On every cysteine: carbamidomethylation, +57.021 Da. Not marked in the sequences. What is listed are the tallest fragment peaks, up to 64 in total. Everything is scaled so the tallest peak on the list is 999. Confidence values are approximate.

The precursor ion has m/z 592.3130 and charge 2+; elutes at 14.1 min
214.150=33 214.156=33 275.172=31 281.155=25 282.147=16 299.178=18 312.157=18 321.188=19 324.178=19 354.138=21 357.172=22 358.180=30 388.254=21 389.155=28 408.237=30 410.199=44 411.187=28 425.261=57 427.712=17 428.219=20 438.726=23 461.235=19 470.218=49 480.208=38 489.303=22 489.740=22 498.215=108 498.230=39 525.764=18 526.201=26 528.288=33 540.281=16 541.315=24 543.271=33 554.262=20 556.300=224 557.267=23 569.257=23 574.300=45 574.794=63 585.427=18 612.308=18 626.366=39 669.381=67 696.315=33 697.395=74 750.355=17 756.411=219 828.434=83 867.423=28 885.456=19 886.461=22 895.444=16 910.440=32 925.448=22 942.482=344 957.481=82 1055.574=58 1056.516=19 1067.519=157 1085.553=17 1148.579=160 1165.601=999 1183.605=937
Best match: QIGESLMLHR, high
Calculated mass: 1182.6179 Da; Error: -5.5 ppm; Share of listed intensity explained: 28%; Cleavages seen: 7 of 9; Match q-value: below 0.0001; Neutral mass: 1182.611 Da
Interpreted peaks:
214.150=33(?) 214.156=33(a2) 275.172=31(?) 281.155=25(b3-H2O) 282.147=16(b3-NH3) 299.178=18(?) 312.157=18(?) 321.188=19(?) 324.178=19(?) 354.138=21(?) 357.172=22(?) 358.180=30(?) 388.254=21(?) 389.155=28(?) 408.237=30(y3-NH3) 410.199=44(b4-H2O) 411.187=28(b4-NH3) 425.261=57(y3) 427.712=17(?) 428.219=20(b4) 438.726=23(?) 461.235=19(?) 470.218=49(?) 480.208=38(?) 489.303=22(?) 489.740=22(?) 498.215=108(b5-NH3) 498.230=39(?) 525.764=18(?) 526.201=26(?) 528.288=33(y9++) 540.281=16(?) 541.315=24(?) 543.271=33(?) 554.262=20(?) 556.300=224(y4) 557.267=23(?) 569.257=23(?) 574.300=45(?) 574.794=63(?) 585.427=18(?) 612.308=18(?) 626.366=39(?) 669.381=67(y5) 696.315=33(?) 697.395=74(?) 750.355=17(?) 756.411=219(y6) 828.434=83(?) 867.423=28(?) 885.456=19(y7) 886.461=22(?) 895.444=16(?) 910.440=32(?) 925.448=22(y8-NH3) 942.482=344(y8) 957.481=82(?) 1055.574=58(y9) 1056.516=19(?) 1067.519=157(?) 1085.553=17(?) 1148.579=160(?) 1165.601=999(?) 1183.605=937(?)

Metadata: organism=Akkermansia muciniphila ATCC BAA-835. Sample conditions: strain: ATCC BAA-835; treatment: monoculture; medium: BHI base medium; material: cell pellet; time: 24 h. Peptides were produced with trypsin as the protease. Spectra were acquired on timsTOF Pro.